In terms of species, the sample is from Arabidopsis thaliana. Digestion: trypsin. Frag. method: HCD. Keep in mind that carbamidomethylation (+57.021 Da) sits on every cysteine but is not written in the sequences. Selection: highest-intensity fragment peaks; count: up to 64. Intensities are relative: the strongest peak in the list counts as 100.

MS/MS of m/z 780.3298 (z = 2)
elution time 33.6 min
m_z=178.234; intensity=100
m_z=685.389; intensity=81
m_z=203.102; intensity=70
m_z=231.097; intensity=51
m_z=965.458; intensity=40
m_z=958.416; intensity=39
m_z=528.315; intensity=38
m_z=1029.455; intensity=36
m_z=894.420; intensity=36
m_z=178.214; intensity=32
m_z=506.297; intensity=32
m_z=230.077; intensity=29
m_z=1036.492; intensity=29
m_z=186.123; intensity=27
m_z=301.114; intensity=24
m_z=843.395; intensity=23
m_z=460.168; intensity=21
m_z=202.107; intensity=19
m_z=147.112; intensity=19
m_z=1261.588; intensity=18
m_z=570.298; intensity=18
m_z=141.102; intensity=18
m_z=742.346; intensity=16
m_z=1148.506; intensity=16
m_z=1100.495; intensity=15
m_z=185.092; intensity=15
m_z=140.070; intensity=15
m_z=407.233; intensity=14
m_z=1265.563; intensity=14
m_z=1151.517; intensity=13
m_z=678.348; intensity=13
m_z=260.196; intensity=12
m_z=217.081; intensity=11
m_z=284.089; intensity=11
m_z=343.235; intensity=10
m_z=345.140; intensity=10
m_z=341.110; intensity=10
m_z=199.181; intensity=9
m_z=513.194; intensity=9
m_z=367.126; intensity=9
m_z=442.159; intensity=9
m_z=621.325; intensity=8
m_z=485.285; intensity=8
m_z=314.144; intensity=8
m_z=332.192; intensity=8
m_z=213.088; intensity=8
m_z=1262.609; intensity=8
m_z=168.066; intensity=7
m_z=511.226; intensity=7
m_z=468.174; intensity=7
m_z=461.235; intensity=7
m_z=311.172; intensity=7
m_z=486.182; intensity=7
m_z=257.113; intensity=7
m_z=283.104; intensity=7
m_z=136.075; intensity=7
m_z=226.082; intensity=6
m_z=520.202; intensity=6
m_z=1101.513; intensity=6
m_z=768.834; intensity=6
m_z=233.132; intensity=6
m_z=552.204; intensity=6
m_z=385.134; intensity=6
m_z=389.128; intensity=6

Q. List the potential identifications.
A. TENDAADTGDYM[Oxidation]IK 99%

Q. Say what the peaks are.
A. [(136.08, "Y immonium"), (147.11, "y1"), (203.10, "a2"), (213.09, "b2-H2O"), (231.10, "b2"), (260.20, "y2"), (301.11, "int(NDA)"), (343.24, "y3-CH4SO"), (345.14, "b3"), (389.13, "int(DTGD)"), (407.23, "y3"), (442.16, "b4-H2O"), (460.17, "b4"), (506.30, "y4-CH4SO"), (513.19, "b5-H2O"), (570.30, "y4"), (621.33, "y5-CH4SO"), (678.35, "y6-CH4SO"), (742.35, "y6"), (843.40, "y7"), (894.42, "y8-CH4SO"), (958.42, "y8"), (965.46, "y9-CH4SO"), (1029.46, "y9"), (1036.49, "y10-CH4SO"), (1100.50, "y10"), (1151.52, "y11-CH4SO"), (1265.56, "y12-CH4SO")]

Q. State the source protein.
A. H/ACA ribonucleoprotein complex subunit 4 (CBF5, Q9LD90), residues 17 to 30; it is shared, with other genes numbering 3.

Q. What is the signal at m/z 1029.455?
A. The annotation at m/z 1029.455 is y9, which stands for the last 9 residues (ADTGDYMIK), charge 1+.

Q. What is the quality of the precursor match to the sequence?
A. The expected m/z is 780.3301, making the error -0.4 ppm.

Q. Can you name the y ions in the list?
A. y1, y2, y3, y4, y6, y7, y8, y9 and y10.